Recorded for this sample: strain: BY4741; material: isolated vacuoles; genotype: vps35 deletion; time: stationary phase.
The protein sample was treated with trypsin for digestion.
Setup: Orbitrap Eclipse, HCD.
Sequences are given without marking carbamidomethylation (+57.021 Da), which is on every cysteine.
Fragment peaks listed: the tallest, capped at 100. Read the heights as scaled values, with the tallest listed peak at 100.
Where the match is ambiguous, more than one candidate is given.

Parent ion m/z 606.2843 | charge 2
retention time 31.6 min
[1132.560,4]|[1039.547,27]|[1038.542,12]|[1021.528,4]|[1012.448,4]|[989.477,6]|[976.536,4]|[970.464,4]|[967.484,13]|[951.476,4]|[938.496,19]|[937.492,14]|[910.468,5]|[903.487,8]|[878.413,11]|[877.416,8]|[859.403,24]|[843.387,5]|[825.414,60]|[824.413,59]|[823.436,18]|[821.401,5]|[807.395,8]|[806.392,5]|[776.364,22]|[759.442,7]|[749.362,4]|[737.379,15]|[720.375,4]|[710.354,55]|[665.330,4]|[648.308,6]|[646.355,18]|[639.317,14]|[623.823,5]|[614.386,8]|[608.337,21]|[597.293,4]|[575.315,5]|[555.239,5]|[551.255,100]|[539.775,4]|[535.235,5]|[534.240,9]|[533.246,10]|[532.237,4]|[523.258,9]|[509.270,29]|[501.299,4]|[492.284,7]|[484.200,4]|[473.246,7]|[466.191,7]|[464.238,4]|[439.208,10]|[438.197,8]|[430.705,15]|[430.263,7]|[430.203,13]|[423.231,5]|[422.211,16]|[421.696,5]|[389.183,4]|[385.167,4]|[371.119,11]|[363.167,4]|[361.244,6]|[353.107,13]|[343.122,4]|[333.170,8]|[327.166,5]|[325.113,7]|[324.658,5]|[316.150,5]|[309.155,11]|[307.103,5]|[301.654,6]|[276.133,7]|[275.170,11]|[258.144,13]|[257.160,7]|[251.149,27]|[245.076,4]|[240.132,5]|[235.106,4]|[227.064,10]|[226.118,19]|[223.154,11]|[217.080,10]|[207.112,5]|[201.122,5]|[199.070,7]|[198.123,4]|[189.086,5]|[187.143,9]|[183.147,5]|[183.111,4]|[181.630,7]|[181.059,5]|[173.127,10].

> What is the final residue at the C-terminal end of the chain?
K (lysine).

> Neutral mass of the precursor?
Take the m/z, subtract 1.00728, multiply what remains by 2, and you get 1210.554 Da.

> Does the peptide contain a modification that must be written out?
Yes, this peptide has oxidation on M7.

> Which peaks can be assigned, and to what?
ion	m/z
a2+	217.080
b2-H2O+	227.064
b2+	245.076
y3+	361.244
b4-H2O+	371.119
b5-H2O+	484.200
y4+	492.284
y10-NH3++	533.246
b6-H2O+	555.239
y5-CH4SO+	575.315
y5+	639.317
y6-CH4SO+	646.355
y6+	710.354
y7-CH4SO+	759.442
y7+	823.436
y9-CH4SO+	903.487
y8+	910.468
y9+	967.484

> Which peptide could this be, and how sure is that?
EDGSLAM[Oxidation]MTLK (high); else EDGSLAMM[Oxidation]TLK (very low)
These differ only in where the modification sits.
Probably co-isolated: HLGNEPQTLSEVSFQK, charge 3, m/z 605.31; its peaks: b2+ 251.149, y2+ 275.170, b4+ 422.211, y4+ 509.270, b5+ 551.255, y5+ 608.337, b6+ 648.308, y6+ 737.379, b7+ 776.364, y7+ 824.413, b8+ 877.416, y8+ 937.492, y9+ 1038.542